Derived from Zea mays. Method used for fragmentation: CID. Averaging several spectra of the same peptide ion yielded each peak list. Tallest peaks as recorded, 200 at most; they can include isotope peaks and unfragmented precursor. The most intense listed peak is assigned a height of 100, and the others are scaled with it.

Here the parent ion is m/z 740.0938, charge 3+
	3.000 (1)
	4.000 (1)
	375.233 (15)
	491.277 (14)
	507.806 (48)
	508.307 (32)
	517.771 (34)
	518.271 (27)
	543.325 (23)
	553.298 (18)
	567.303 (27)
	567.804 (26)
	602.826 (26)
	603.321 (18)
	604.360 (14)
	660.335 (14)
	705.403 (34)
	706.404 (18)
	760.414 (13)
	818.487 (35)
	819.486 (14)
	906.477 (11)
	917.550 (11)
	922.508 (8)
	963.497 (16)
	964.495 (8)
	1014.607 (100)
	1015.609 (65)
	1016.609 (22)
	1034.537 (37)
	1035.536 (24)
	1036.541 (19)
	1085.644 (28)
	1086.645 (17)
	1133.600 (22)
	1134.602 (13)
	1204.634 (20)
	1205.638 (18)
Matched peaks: y10 at 1014.607 | y10 isotope at 1015.609 | y10^2+ at 507.806 | b10 at 1034.537 | y8 at 818.487 | b10^2+ at 517.771 | y7 at 705.403 | y10^2+ isotope at 508.307 | y11 at 1085.644 | b10^2+ isotope at 518.271 | b11^2+ at 567.303 | b11^2+ isotope at 567.804 | b12^2+ at 602.826 | b10 isotope at 1035.536 | y11^2+ at 543.325 | y10 2nd isotope at 1016.609 | b11 at 1133.600 | b12 at 1204.634 | b10 2nd isotope at 1036.541 | b12 isotope at 1205.638 | y7 isotope at 706.404 | b12^2+ isotope at 603.321 | y11 isotope at 1086.645 | b9 at 963.497 | b3 at 375.233 | y8 isotope at 819.486 | y6 at 604.360 | y5 at 491.277 | b11 isotope at 1134.602 | b8 at 906.477 | y9 at 917.550 | y19^2+ at 922.508 | b9 isotope at 964.495
Top candidate: KFVPMGVFGAVAPVLTLGSISK
P(correct): 0.99
Could also be: -
Mods: none
Calculated monoisotopic mass: 2217.2595 Da
Intensity explained: 95%
Bonds covered: 11 of 21
Residues the ladder does not order: K1-V3, P4-F8, G18-K22